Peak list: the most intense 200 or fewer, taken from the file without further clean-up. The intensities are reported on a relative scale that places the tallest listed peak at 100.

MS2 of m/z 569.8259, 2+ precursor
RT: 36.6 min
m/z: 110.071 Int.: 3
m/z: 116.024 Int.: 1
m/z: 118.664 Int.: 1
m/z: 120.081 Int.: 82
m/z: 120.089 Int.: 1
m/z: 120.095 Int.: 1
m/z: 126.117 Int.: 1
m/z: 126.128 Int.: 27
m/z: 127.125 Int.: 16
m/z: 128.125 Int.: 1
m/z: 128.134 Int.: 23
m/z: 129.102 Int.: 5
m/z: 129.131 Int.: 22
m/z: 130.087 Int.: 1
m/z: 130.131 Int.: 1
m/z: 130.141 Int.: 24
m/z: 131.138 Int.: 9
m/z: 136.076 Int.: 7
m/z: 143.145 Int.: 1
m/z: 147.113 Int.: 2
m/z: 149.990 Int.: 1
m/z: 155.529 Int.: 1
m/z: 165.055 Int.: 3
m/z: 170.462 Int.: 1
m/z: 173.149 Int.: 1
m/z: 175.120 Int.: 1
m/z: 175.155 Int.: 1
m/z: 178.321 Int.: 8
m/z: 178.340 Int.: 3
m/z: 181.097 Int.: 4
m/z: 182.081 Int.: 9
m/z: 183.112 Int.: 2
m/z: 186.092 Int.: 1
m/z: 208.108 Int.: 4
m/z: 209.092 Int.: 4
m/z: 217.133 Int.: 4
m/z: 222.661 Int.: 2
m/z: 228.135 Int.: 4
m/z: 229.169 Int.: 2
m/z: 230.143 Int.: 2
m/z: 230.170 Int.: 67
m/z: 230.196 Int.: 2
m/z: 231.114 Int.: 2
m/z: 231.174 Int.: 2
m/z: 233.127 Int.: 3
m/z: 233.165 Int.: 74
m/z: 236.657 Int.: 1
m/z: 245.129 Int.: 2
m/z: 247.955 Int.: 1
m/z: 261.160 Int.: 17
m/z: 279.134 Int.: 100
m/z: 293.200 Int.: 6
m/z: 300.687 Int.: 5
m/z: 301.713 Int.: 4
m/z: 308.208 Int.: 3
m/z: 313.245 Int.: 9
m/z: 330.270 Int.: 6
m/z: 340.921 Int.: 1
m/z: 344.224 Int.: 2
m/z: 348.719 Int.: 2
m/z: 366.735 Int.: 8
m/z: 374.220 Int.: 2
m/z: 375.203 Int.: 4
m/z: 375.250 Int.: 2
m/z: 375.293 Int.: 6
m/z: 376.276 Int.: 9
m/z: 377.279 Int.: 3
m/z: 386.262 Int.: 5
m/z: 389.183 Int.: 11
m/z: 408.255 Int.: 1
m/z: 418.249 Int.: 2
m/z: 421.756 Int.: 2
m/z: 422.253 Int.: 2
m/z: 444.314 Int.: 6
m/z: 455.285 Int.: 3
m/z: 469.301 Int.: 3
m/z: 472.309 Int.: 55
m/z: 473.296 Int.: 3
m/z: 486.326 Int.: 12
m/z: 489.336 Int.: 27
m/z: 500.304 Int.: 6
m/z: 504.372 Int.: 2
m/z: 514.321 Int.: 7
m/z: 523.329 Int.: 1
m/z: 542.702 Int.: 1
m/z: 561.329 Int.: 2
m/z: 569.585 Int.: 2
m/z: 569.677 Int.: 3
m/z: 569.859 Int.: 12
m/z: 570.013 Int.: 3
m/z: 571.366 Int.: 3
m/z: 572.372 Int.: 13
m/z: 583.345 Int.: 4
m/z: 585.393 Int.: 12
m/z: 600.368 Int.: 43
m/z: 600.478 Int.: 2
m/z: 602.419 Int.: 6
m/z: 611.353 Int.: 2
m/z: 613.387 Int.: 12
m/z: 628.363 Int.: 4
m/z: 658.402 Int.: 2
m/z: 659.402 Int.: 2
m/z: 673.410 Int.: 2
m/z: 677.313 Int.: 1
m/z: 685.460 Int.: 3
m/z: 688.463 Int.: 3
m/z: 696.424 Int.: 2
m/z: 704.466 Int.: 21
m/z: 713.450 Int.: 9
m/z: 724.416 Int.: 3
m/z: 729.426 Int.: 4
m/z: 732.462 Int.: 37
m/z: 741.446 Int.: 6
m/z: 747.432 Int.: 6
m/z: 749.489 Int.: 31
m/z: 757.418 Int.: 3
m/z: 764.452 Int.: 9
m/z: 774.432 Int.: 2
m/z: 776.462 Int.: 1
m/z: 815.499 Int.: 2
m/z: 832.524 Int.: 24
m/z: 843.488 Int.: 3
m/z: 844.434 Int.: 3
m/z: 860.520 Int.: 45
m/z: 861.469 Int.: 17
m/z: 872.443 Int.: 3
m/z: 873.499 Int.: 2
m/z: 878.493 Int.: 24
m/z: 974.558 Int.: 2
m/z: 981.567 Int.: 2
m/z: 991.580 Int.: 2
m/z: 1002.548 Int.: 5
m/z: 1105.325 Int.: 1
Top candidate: FLNK(tmt)QPY
ID confidence: 0.98
Other possibilities: none found
Monoisotopic mass: 1137.6385 Da | Precursor mass error: -1.1 ppm | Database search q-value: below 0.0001 | From protein: Lysosomal protective protein (CTSA, P10619) | Protein positions: 474-480 | Protein's organism: Homo sapiens | Order not shown by the fragments: none
Peak assignments: 120.08 [imm. F]; 126.12 [reporter ion]; 126.13 [reporter ion]; 127.13 [reporter ion]; 128.13 [reporter ion]; 128.13 [reporter ion]; 129.13 [reporter ion]; 130.13 [reporter ion]; 130.14 [reporter ion]; 131.14 [reporter ion]; 136.08 [imm. Y]; 182.08 [y1]; 228.14 [int(LN)]; 230.17 [tag ion]; 231.17 [tag ion 13C]; 233.17 [a2]; 261.16 [b2]; 279.13 [y2]; 366.74 [b4(2+)]; 374.22 [y4-NH3(2+)]; 375.20 [b3]; 389.18 [y3-H2O]; 421.76 [b5-H2O(2+)]; 422.25 [b5-NH3(2+)]; 444.31 [int(NK(tmt)-CO)]; 472.31 [int(NK(tmt))]; 486.33 [int(K(tmt)Q)]; 585.39 [int(LNK(tmt))]; 600.37 [int(NK(tmt)Q)]; 704.47 [a4]; 713.45 [int(LNK(tmt)Q)]; 732.46 [b4]; 747.43 [y4-NH3]; 764.45 [y4]; 832.52 [a5]; 843.49 [b5-NH3]; 860.52 [b5]; 861.47 [y5-NH3]; 878.49 [y5]; 974.56 [y6-NH3]; 991.58 [y6]

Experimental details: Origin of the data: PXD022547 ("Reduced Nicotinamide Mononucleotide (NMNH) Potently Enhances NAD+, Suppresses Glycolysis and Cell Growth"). Species: Homo sapiens. Recorded for this sample: material: cultured cells. Digestion: trypsin. Spectra from Orbitrap Fusion Lumos, fragmentation method HCD.